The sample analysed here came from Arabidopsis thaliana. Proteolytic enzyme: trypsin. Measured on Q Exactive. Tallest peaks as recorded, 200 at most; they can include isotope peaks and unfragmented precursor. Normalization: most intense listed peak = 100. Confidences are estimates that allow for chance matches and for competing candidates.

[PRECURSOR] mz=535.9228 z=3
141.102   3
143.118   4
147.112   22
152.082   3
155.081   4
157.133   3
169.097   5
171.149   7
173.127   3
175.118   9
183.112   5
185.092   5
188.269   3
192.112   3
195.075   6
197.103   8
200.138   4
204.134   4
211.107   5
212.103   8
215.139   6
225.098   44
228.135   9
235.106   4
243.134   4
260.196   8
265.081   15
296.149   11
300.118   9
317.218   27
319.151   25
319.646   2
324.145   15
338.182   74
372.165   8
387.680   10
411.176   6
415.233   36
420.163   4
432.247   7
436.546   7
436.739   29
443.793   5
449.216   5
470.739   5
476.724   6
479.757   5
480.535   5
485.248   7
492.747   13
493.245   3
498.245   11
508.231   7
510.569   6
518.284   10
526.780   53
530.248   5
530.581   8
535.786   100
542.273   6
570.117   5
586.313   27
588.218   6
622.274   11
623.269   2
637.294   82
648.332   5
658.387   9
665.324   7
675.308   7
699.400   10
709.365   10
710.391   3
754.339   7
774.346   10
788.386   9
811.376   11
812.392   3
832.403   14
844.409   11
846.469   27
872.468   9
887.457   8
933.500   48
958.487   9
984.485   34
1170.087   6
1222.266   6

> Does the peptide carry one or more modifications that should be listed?
No reportable modification.

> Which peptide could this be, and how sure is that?
NPSHWPIHPSDYR (very high)

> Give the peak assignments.
y1+ 175.118; b2-NH3+ 195.075; b2+ 212.103; int(PSD) 300.118; y5++ 319.151; y2+ 338.182; y6++ 387.680; int(SHW) 411.176; y10+++ 436.546; b8-NH3++ 476.724; y8++ 492.747; y8++ 13C 493.245; int(PSHW) 508.231; p-NH3+++ 530.248; p-NH3+++ 13C 530.581; b5+ 622.274; y5+ 637.294; y6+ 774.346; b7+ 832.403; y8+ 984.485